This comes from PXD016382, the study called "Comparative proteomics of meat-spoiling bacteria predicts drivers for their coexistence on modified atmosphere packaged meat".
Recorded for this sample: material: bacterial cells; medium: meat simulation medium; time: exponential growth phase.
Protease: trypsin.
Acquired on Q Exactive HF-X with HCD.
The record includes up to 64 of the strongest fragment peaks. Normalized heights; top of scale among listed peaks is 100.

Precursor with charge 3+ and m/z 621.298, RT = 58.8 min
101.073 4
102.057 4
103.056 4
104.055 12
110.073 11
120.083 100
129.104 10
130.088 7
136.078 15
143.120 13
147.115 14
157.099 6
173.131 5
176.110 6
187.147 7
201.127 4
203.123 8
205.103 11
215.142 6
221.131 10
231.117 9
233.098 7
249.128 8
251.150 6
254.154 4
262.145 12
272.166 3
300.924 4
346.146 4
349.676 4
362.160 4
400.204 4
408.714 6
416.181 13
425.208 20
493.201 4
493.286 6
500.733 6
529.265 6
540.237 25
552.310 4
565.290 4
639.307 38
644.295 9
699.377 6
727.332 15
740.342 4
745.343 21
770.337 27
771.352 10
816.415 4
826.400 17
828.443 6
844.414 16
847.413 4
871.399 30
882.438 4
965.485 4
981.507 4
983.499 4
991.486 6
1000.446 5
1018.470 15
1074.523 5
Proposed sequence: FMHLDTVFTMVDYDK (confidence 0.99)
Elemental formula: C85H124N18O25S2; Explained intensity: 73%; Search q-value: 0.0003; Precursor neutral mass: 1860.872 Da; Residues the ladder does not order: F1-H3, T9-M10
Peak identities: 147.115 [y1], 262.145 [y2], 425.208 [y3], 540.237 [y4], 639.307 [y5], 871.399 [y7], 1018.470 [y8], 416.181 [b3], 529.265 [b4], 644.295 [b5], 745.343 [b6], 844.414 [b7], 991.486 [b8], 129.104 [y1-H2O], 130.088 [y1-NH3], 500.733 [y8-H2O^2], 727.332 [b6-H2O], 826.400 [b7-H2O], 1074.523 [b9-H2O], 816.415 [a7], 173.131 [int(TV-CO)], 201.127 [int(TV)], 205.103 [int(TM-CO)], 221.131 [int(FT-CO)], 231.117 [int(FT-H2O)], 233.098 [int(TM)], 249.128 [int(FT)], 346.146 [int(MVD)], 493.201 [int(VDYD)], 104.055 [M immonium], 110.073 [H immonium], 120.083 [F immonium], 136.078 [Y immonium]